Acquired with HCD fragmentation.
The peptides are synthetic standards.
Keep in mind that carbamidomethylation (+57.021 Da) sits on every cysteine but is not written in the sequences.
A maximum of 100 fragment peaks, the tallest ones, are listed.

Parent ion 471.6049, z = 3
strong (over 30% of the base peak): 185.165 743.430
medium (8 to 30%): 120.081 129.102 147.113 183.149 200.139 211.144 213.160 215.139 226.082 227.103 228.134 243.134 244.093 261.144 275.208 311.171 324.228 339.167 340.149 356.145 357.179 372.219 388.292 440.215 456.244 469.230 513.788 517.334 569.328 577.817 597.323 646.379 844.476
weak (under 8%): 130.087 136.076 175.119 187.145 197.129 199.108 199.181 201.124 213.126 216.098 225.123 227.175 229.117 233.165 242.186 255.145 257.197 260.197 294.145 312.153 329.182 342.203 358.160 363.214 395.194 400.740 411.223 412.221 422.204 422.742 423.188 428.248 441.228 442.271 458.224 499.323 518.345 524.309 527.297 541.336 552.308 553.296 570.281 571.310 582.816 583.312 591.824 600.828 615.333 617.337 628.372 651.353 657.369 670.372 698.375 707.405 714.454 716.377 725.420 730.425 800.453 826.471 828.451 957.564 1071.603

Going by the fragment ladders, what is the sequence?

Converting the precursor at m/z 471.6049 (3+) to neutral mass gives 1411.793 Da.

y fragments, read from the C-terminus, starting with one water and one proton (19.018):
y1 147.113: +128.095 = K
y2 275.208: +128.095 = K
y3 388.292: +113.084 = L/I
y4 517.334: +129.042 = E
y5 646.379: +129.045 = E
y6 743.430: +97.051 = P
y7 844.476: +101.046 = T
y8 957.564: +113.088 = L/I
y9 1071.603: +114.039 = N
Step from the last y ion to MH+: 341.20 = a gap that this step does not resolve

b ladder, read from the N-terminal end, beginning with a proton (1.007):
b2 213.160: +212.153 = perhaps L/I + V (order unknown)
b3 342.203: +129.043 = E
b4 456.244: +114.041 = N
b5 569.328: +113.084 = L/I
b6 670.372: +101.044 = T

These singly charged ions give only part of the sequence: [212.153 Da]ENLTPEELKK. L = Leu or Ile.

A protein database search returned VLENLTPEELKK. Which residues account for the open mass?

Gap 212.153 -> VL (212.152)
The peptide's calculated mass is 1411.792 Da.

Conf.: confident, 99%
Assigned peaks:
* 743.43 = y6
* 185.17 = a2
* 844.48 = y7
* 372.22 = y6++
* 213.16 = b2
* 356.15 = internal-PEE
* 129.10 = y1-H2O
* 357.18 = internal-LEN
* 469.23 = internal-PEEL
* 244.09 = internal-EN
* 215.14 = internal-LT
* 597.32 = internal-PEELK
* 456.24 = b4
* 147.11 = y1
* 275.21 = y2
* 227.10 = internal-PE
* 243.13 = internal-LE
* 517.33 = y4
* 226.08 = internal-EN-H2O
* 569.33 = b5
* 388.29 = y3
* 339.17 = internal-LEN-H2O
* 311.17 = internal-NLT-H2O
* 228.13 = internal-NL
* 646.38 = y5
* 200.14 = internal-NL-CO
* 591.82 = y10-H2O++
* 199.11 = internal-TP
* 957.56 = y8
* 541.34 = a5
* 242.19 = internal-LK
* 329.18 = internal-NLT
* 130.09 = y1-NH3
* 225.12 = internal-LE-H2O
* 725.42 = y6-H2O
* 1071.60 = y9
* 458.22 = internal-ENLT
* 363.21 = y6-H2O++
* 342.20 = b3
* 600.83 = y10++
* 422.74 = y7++
* 197.13 = internal-LT-H2O
* 657.37 = y11++
* 552.31 = b5-NH3
* 187.15 = internal-LT-CO
* 628.37 = y5-H2O
* 499.32 = y4-H2O
* 670.37 = b6
* 257.20 = y2-H2O
* 527.30 = y9-H2O++
* 826.47 = y7-H2O
* 216.10 = internal-EN-CO
* 428.25 = a4